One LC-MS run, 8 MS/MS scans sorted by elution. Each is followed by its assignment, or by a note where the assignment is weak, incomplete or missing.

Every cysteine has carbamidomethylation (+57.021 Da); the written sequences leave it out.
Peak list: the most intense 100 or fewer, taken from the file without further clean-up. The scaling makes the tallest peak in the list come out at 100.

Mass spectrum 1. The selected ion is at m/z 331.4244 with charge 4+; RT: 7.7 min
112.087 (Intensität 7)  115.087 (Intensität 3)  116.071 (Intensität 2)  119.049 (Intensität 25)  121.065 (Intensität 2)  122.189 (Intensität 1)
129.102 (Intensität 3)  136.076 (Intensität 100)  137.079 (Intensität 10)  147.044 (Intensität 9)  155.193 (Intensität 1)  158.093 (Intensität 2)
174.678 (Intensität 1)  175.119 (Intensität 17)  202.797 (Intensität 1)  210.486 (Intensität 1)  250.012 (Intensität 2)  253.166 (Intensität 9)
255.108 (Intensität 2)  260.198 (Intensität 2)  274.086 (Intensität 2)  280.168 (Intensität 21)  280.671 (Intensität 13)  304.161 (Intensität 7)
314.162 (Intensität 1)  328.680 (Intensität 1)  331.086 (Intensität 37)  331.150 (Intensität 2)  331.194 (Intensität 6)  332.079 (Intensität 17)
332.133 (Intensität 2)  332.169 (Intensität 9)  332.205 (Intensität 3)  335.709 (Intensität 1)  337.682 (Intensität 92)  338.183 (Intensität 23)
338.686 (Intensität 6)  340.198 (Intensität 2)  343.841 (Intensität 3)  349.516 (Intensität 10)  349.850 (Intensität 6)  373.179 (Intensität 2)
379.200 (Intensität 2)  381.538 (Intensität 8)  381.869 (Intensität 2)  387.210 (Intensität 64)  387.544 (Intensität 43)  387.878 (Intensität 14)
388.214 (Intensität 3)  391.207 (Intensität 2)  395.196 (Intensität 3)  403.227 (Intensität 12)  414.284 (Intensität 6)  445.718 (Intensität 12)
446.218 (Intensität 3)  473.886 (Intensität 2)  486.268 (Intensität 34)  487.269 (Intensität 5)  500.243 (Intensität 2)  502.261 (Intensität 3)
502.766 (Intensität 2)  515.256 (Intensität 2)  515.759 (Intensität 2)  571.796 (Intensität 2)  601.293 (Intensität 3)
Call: YLRTDDRVER
ID confidence: almost certain, 99%
Fragment assignments: 175.119 y1 | 304.161 y2 | 403.227 y3 | 280.168 y4²⁺ | 337.682 y5²⁺ | 395.196 y6²⁺ | 445.718 y7²⁺ | 349.516 y8³⁺ | 387.210 y9³⁺ | 158.093 y1-NH3 | 328.680 y5-H2O²⁺ | 515.256 y8-NH3²⁺ | 571.796 y9-NH3²⁺ | 486.268 internal LRTD | 500.243 internal DRVE | 112.087 immonium R-NH3 | 136.076 immonium Y | 137.079 immonium Y 13C | 280.671 y4²⁺ 13C | 338.183 y5²⁺ 13C | 338.686 y5²⁺ 13C2 | 349.850 y8³⁺ 13C | 387.544 y9³⁺ 13C | 387.878 y9³⁺ 13C2 | 388.214 y9³⁺ 13C3 | 446.218 y7²⁺ 13C | 487.269 internal LRTD 13C | 515.759 y8-NH3²⁺ 13C

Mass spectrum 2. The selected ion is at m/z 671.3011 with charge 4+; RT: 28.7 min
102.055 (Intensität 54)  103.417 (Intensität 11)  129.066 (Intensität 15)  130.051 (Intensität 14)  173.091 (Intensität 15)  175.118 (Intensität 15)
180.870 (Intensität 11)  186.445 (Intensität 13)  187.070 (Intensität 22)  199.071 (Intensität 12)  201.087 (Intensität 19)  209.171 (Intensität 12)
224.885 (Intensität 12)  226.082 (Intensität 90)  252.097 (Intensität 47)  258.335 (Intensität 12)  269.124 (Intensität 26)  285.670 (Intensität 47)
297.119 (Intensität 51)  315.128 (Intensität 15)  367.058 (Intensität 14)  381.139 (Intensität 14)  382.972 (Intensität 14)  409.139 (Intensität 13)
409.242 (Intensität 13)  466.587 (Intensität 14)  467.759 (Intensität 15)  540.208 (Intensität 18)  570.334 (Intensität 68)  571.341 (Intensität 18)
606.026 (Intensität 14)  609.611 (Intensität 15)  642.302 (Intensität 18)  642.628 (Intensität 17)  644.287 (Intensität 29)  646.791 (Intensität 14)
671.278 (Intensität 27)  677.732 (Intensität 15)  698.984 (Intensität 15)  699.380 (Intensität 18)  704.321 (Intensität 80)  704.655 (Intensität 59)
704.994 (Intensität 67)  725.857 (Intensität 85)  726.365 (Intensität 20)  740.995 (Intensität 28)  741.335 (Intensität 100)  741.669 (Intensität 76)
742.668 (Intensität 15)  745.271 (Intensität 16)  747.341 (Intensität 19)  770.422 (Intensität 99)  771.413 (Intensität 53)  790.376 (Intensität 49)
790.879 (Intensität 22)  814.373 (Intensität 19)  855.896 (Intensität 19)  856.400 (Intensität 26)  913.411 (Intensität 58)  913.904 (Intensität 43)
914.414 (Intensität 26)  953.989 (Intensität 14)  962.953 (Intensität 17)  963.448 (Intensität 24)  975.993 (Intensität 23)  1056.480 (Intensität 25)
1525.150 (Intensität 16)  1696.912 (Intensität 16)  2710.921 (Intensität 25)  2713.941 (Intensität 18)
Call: ENAEQGEVDMESHRN[Deamidated]ANAEPAVQR
ID confidence: about even, 50%
Other possibilities: ENAEQGEVDMESHRNAN[Deamidated]AEPAVQR (about even, 40%)
Fragment assignments under the best match: 175.118 y1 | 570.334 y5 | 285.670 y5²⁺ | 699.380 y6 | 770.422 y7 | 725.857 y13²⁺ | 790.376 y14²⁺ | 855.896 y15²⁺ | 913.411 y16²⁺ | 962.953 y17²⁺ | 642.302 y17³⁺ | 704.321 y19³⁺ | 315.128 b3 | 226.082 b2-H2O | 297.119 b3-H2O | 102.055 a1 | 173.091 internal AE-CO | 187.070 internal GE | 201.087 internal AE | 571.341 y5 13C | 704.655 y19³⁺ 13C | 704.994 y19³⁺ 13C2 | 726.365 y13²⁺ 13C | 790.879 y14²⁺ 13C | 856.400 y15²⁺ 13C | 913.904 y16²⁺ 13C | 914.414 y16²⁺ 13C2 | 963.448 y17²⁺ 13C

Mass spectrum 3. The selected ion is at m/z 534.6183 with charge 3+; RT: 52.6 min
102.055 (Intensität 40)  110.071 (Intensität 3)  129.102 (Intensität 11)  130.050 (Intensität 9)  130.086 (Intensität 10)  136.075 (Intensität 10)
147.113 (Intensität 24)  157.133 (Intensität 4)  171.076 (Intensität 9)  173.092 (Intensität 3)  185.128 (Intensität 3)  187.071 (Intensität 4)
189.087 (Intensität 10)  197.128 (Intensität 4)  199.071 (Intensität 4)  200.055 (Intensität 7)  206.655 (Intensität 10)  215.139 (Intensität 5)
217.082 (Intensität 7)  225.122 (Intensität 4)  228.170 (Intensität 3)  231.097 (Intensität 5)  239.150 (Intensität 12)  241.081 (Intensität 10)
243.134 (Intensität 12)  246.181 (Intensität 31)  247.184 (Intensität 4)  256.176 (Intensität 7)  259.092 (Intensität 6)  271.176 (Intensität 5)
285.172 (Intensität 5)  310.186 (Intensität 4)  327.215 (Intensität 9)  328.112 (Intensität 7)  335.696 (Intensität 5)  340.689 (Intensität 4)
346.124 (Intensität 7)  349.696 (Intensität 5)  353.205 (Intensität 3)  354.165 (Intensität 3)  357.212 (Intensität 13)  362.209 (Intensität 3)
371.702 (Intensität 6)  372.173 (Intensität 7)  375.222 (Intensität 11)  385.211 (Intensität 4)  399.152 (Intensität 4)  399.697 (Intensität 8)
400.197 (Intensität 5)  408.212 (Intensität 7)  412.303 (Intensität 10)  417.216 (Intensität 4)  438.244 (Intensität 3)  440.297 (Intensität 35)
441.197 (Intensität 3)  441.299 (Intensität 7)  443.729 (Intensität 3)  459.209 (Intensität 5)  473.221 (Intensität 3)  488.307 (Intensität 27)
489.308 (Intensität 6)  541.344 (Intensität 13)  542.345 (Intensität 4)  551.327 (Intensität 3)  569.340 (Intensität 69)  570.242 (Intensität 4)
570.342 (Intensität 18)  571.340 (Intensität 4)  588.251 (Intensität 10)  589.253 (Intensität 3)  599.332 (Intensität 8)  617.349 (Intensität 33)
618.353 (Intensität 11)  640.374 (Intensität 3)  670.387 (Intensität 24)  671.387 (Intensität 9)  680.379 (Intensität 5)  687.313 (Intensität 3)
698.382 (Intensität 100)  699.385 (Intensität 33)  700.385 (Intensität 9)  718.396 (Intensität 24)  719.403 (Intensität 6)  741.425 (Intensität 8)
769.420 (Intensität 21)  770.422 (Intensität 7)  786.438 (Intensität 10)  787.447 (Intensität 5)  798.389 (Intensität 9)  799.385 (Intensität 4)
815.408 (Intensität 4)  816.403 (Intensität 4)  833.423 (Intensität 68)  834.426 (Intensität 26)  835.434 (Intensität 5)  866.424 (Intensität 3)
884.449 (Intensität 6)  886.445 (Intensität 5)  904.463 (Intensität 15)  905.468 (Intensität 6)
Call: VRALEEAN[Deamidated]TELEVK
ID confidence: almost certain, 99%
Fragment assignments: 147.113 y1 | 246.181 y2 | 375.222 y3 | 488.307 y4 | 617.349 y5 | 718.396 y6 | 833.423 y7 | 417.216 y7²⁺ | 904.463 y8 | 256.176 b2 | 327.215 b3 | 440.297 b4 | 569.340 b5 | 285.172 b5²⁺ | 698.382 b6 | 349.696 b6²⁺ | 769.420 b7 | 385.211 b7²⁺ | 884.449 b8 | 129.102 y1-H2O | 130.086 y1-NH3 | 228.170 y2-H2O | 357.212 y3-H2O | 815.408 y7-H2O | 816.403 y7-NH3 | 408.212 y7-H2O²⁺ | 886.445 y8-H2O | 443.729 y8-H2O²⁺ | 239.150 b2-NH3 | 310.186 b3-NH3 | 551.327 b5-H2O | 340.689 b6-H2O²⁺ | 412.303 a4 | 541.344 a5 | 670.387 a6 | 741.425 a7 | 157.133 internal AL-CO | 185.128 internal AL | 187.071 internal AN[Deamidated] | 189.087 internal N[Deamidated]T-CO | 199.071 internal N[Deamidated]T-H2O | 215.139 internal LE-CO | 217.082 internal N[Deamidated]T | 225.122 internal LE-H2O | 231.097 internal TE | 241.081 internal EE-H2O | 243.134 internal LE | 259.092 internal EE | 328.112 internal N[Deamidated]TE-H2O | 346.124 internal N[Deamidated]TE | 459.209 internal N[Deamidated]TEL | 473.221 internal TELE | 102.055 immonium E | 247.184 y2 13C | 441.299 b4 13C | 489.308 y4 13C | 542.345 a5 13C | 570.342 b5 13C | 571.340 b5 13C2 | 618.353 y5 13C | 671.387 a6 13C | 699.385 b6 13C | 700.385 b6 13C2 | 719.403 y6 13C | 770.422 b7 13C | 834.426 y7 13C | 835.434 y7 13C2 | 905.468 y8 13C

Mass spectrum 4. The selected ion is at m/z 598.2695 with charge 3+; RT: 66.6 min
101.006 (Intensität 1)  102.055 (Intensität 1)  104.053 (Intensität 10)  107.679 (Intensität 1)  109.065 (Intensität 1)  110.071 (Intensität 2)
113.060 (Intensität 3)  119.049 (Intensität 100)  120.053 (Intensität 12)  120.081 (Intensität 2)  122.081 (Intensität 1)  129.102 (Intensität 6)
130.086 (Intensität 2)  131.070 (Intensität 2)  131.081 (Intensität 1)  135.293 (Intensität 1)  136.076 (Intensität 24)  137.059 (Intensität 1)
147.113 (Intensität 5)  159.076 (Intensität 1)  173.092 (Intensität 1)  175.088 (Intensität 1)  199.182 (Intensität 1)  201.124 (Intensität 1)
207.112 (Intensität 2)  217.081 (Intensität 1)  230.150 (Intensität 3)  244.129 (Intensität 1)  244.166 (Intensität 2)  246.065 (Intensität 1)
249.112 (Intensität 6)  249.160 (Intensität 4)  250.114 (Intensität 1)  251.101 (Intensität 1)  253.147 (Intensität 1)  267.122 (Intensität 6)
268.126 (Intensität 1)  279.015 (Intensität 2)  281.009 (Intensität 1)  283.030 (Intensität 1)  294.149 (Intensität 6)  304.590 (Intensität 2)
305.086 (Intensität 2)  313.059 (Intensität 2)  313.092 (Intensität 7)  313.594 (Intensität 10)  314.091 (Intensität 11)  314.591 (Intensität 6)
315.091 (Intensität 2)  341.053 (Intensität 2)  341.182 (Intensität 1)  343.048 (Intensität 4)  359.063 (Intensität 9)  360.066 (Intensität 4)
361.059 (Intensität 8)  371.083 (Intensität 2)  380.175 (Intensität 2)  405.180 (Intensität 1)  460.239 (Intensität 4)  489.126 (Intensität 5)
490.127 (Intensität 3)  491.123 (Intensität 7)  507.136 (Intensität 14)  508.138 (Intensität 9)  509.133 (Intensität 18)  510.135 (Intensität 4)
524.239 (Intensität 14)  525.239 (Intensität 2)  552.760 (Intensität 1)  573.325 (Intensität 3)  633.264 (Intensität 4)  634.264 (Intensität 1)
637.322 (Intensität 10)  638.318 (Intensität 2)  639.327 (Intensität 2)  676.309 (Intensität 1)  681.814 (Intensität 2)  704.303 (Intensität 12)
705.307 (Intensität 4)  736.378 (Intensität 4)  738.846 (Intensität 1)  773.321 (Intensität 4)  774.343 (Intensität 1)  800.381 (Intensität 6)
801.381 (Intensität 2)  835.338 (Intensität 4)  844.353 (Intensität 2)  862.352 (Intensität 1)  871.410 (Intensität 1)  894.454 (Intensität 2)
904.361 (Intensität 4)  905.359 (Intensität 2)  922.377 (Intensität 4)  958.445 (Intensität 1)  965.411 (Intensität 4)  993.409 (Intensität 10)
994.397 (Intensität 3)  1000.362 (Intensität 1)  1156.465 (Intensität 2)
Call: MSREEAMSAYITEM[Oxidation]K
ID confidence: almost certain, 99%
Fragment assignments: 147.113 y1 | 294.149 y2 | 524.239 y4 | 637.322 y5 | 800.381 y6 | 871.410 y7 | 958.445 y8 | 633.264 b5 | 704.303 b6 | 835.338 b7 | 922.377 b8 | 993.409 b9 | 1156.465 b10 | 129.102 y1-H2O | 130.086 y1-NH3 | 230.150 y2-CH4SO | 405.180 y3-H2O | 460.239 y4-CH4SO | 573.325 y5-CH4SO | 894.454 y8-CH4SO | 904.361 b8-H2O | 676.309 a6 | 965.411 a9 | 102.055 immonium E | 104.053 immonium M | 136.076 immonium Y | 525.239 y4 13C | 634.264 b5 13C | 705.307 b6 13C | 801.381 y6 13C | 905.359 b8-H2O 13C

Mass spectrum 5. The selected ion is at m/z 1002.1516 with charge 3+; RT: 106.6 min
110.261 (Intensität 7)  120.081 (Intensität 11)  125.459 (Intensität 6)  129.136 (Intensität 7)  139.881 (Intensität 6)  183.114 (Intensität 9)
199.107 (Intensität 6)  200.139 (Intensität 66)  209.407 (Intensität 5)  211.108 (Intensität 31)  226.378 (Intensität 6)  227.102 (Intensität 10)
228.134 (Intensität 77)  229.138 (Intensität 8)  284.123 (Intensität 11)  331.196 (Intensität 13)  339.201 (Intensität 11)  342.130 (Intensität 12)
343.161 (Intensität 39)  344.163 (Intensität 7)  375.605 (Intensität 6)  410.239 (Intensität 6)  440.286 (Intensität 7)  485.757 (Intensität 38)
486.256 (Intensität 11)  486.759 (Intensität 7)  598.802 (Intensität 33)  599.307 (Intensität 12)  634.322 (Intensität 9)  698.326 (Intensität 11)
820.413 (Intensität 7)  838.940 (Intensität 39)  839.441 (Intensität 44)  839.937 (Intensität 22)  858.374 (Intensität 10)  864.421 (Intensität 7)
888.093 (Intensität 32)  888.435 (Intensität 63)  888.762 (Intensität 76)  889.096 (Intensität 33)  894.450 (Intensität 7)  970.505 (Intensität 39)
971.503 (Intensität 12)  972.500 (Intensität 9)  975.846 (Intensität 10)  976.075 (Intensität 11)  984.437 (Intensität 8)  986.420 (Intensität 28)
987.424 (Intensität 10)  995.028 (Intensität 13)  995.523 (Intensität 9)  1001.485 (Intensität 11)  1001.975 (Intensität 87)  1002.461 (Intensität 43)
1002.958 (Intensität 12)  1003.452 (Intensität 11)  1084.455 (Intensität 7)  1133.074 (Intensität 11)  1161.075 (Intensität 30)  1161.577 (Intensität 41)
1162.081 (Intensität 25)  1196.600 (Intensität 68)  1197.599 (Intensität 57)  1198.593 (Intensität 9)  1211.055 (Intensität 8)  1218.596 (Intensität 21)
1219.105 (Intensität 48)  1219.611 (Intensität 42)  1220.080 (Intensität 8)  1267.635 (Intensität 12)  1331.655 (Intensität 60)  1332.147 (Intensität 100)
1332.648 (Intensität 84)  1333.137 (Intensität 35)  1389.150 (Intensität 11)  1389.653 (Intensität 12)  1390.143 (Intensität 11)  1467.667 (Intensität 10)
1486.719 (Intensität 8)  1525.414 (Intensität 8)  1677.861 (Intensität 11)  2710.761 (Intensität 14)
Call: NLDPEN[Deamidated]GSGMALQPLQAAPEPGAQGQREK
ID confidence: highly likely, 90%
Fragment assignments: 970.505 y9 | 485.757 y9²⁺ | 1196.600 y11 | 598.802 y11²⁺ | 1267.635 y12 | 634.322 y12²⁺ | 838.940 y16²⁺ | 995.028 y19²⁺ | 1161.075 y23²⁺ | 1218.596 y24²⁺ | 1331.655 y26²⁺ | 888.093 y26³⁺ | 1389.150 y27²⁺ | 228.134 b2 | 343.161 b3 | 894.450 y17-NH3²⁺ | 211.108 b2-NH3 | 200.139 a2 | 199.107 internal PE-CO | 227.102 internal PE | 284.123 internal EPG | 339.201 internal LQP | 342.130 internal DPE | 410.239 internal ALQP | 229.138 b2 13C | 344.163 b3 13C | 486.256 y9²⁺ 13C | 486.759 y9²⁺ 13C2 | 599.307 y11²⁺ 13C | 839.441 y16²⁺ 13C | 839.937 y16²⁺ 13C2 | 888.435 y26³⁺ 13C | 888.762 y26³⁺ 13C2 | 889.096 y26³⁺ 13C3 | 971.503 y9 13C | 972.500 y9 13C2 | 995.523 y19²⁺ 13C | 1161.577 y23²⁺ 13C | 1162.081 y23²⁺ 13C2 | 1197.599 y11 13C | 1198.593 y11 13C2 | 1219.105 y24²⁺ 13C | 1219.611 y24²⁺ 13C2 | 1332.147 y26²⁺ 13C | 1332.648 y26²⁺ 13C2 | 1389.653 y27²⁺ 13C | 1390.143 y27²⁺ 13C2

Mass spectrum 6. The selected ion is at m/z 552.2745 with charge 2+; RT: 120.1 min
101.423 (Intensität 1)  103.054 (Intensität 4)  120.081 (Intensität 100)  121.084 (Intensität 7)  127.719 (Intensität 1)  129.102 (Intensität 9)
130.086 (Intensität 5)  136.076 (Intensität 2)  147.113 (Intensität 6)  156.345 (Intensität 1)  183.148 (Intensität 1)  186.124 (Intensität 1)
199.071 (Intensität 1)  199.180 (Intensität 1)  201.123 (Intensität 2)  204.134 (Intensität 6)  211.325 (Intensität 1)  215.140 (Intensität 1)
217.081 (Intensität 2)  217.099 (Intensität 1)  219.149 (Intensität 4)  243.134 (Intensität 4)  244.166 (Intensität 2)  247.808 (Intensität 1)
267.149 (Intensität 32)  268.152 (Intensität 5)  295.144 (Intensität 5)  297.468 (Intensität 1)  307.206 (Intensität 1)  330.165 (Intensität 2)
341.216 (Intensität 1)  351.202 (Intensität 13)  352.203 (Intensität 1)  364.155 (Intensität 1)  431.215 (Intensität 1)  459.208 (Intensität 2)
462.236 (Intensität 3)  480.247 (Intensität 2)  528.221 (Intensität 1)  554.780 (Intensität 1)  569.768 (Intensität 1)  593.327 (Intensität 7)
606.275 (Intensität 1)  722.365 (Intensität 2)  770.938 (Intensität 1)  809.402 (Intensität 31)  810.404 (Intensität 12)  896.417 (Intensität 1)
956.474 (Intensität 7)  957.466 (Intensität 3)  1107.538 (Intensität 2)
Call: FFSELEFGK
ID confidence: almost certain, 99%
Fragment assignments: 147.113 y1 | 204.134 y2 | 351.202 y3 | 480.247 y4 | 593.327 y5 | 722.365 y6 | 809.402 y7 | 956.474 y8 | 295.144 b2 | 129.102 y1-H2O | 130.086 y1-NH3 | 186.124 y2-H2O | 462.236 y4-H2O | 267.149 a2 | 199.071 internal SE-H2O | 215.140 internal EL-CO | 217.081 internal SE | 243.134 internal EL | 330.165 internal SEL | 459.208 internal SELE | 120.081 immonium F | 121.084 immonium F 13C | 268.152 a2 13C | 352.203 y3 13C | 810.404 y7 13C

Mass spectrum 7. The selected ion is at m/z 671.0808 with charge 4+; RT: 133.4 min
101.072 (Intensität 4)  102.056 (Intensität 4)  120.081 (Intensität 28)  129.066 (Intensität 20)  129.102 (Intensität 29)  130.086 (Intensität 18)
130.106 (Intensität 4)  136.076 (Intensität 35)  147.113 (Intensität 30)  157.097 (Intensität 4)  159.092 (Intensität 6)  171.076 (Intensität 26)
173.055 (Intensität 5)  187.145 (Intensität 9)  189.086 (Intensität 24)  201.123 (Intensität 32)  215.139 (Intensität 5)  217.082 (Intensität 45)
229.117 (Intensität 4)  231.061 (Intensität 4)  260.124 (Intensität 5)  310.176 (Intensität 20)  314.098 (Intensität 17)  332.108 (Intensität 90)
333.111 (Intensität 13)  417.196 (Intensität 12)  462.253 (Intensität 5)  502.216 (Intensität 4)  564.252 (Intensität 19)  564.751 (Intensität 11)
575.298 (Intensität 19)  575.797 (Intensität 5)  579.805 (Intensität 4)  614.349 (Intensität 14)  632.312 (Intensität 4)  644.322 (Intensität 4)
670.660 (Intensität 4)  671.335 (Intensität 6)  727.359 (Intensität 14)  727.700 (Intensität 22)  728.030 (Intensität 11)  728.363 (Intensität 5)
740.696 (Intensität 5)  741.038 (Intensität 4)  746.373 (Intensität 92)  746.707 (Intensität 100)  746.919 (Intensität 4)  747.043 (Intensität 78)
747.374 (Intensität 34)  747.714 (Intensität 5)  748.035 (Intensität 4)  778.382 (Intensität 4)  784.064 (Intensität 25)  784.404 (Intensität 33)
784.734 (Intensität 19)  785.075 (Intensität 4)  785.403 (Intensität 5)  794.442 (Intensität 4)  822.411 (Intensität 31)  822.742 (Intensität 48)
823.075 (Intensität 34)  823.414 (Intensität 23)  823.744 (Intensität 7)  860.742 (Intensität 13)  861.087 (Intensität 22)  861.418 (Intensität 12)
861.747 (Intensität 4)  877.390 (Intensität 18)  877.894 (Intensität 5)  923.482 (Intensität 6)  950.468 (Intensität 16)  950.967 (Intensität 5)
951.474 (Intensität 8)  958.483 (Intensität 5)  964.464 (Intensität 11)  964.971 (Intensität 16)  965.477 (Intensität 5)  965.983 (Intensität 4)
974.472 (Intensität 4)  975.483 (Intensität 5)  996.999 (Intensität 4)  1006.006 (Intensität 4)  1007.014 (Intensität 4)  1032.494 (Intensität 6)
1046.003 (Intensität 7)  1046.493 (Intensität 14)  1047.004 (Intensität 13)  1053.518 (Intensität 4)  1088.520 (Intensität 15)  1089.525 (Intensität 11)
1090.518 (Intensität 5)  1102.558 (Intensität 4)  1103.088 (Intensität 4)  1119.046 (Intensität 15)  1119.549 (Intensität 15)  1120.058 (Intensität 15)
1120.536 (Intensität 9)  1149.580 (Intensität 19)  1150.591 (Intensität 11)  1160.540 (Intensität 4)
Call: TDDIGGLWRFQENPEEGRASIYK
ID confidence: almost certain, 99%
Fragment assignments: 147.113 y1 | 310.176 y2 | 794.442 y7 | 923.482 y8 | 462.253 y8²⁺ | 1149.580 y10 | 575.298 y10²⁺ | 632.312 y11²⁺ | 727.359 y18³⁺ | 1119.046 y19²⁺ | 746.373 y19³⁺ | 784.064 y20³⁺ | 822.411 y21³⁺ | 860.742 y22³⁺ | 217.082 b2 | 332.108 b3 | 502.216 b5 | 129.102 y1-H2O | 130.086 y1-NH3 | 996.999 y16-NH3²⁺ | 1053.518 y17-NH3²⁺ | 314.098 b3-H2O | 189.086 a2 | 201.123 internal SI | 229.117 internal DI | 231.061 internal DD | 101.072 immonium Q | 102.056 immonium E | 120.081 immonium F | 136.076 immonium Y | 159.092 immonium W | 130.106 y1-H2O 13C | 333.111 b3 13C | 575.797 y10²⁺ 13C | 727.700 y18³⁺ 13C | 728.030 y18³⁺ 13C2 | 728.363 y18³⁺ 13C3 | 746.707 y19³⁺ 13C | 747.043 y19³⁺ 13C2 | 747.374 y19³⁺ 13C3 | 784.404 y20³⁺ 13C | 784.734 y20³⁺ 13C2 | 785.075 y20³⁺ 13C3 | 822.742 y21³⁺ 13C | 823.075 y21³⁺ 13C2 | 823.414 y21³⁺ 13C3 | 1119.549 y19²⁺ 13C | 1120.058 y19²⁺ 13C2 | 1150.591 y10 13C

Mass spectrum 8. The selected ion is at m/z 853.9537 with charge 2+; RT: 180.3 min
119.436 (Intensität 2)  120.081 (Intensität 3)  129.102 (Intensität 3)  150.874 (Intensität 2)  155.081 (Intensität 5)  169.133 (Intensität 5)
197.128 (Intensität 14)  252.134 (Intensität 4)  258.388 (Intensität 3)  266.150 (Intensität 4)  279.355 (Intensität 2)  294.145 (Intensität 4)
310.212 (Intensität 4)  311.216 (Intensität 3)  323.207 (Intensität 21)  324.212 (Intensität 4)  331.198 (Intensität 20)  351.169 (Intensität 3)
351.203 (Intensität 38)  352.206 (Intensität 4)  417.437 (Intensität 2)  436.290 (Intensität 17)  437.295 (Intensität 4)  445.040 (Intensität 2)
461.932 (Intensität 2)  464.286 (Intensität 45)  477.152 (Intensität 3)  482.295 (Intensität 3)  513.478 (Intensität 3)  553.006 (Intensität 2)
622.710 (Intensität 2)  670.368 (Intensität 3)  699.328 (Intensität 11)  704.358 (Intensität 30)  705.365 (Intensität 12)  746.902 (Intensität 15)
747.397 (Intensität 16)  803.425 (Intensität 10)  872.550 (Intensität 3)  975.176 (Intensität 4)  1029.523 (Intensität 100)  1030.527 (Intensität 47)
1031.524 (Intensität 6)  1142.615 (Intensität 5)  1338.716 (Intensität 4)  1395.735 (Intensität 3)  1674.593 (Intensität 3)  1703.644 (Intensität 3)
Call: [Acetyl]-ATPGPVIPEVPFEPSK
ID confidence: almost certain, 99%
Fragment assignments: 331.198 y3 | 704.358 y6 | 803.425 y7 | 1029.523 y9 | 1142.615 y10 | 1338.716 y12 | 1395.735 y13 | 746.902 y14²⁺ | 129.102 y1-H2O | 294.145 b3-H2O | 351.169 b4-H2O | 155.081 internal PG | 169.133 internal PV-CO | 197.128 internal PV | 252.134 internal PGP | 310.212 internal PVI | 351.203 internal PGPV | 464.286 internal PGPVI | 699.328 internal PEVPFE | 120.081 immonium F | 352.206 internal PGPV 13C | 705.365 y6 13C | 747.397 y14²⁺ 13C | 1030.527 y9 13C | 1031.524 y9 13C2

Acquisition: Species: Homo sapiens. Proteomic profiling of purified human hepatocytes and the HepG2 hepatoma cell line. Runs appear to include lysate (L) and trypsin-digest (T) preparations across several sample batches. Recorded for this sample: method: Q Exactive, LC-MS/MS. Enzyme used for proteolysis: trypsin. Fragmentation method: HCD.